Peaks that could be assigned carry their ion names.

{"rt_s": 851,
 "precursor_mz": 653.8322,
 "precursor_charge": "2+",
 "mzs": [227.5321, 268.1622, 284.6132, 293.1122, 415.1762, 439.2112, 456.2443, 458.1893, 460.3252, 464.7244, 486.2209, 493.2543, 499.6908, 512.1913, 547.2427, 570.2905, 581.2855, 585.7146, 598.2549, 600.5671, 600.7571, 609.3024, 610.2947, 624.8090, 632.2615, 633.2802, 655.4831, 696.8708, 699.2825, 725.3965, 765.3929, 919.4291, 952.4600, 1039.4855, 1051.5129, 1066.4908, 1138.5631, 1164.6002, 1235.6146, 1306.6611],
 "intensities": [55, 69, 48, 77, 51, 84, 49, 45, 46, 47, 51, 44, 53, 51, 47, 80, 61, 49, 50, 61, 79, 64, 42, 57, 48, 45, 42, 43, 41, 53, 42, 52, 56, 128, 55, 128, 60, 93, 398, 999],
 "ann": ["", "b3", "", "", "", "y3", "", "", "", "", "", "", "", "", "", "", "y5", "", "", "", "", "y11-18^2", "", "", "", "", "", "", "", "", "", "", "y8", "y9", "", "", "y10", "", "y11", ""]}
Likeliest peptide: APVSEIEAAYEK
Estimated confidence: probable
Elemental formula: C58H91N13O21; Backbone bonds with an ion: 6 of 11; Protein match: enoyl-[acyl-carrier-protein] reductase (Amuc_1190, B2URD0); Location: 276-287; Protein's organism: Akkermansia muciniphila; Measured neutral mass: 1305.650 Da; Specificity: one end was not made by the enzyme; Residues the ladder does not order: E5-E7, Y10-K12

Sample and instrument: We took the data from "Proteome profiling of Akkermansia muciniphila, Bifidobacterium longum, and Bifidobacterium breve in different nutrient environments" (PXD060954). Sample origin: Akkermansia muciniphila ATCC BAA-835. Experimental condition: strain: ATCC BAA-835; treatment: monoculture; medium: BHI base medium; material: cell pellet; time: 24 h. Digested with trypsin. Analysis was carried out on timsTOF Pro.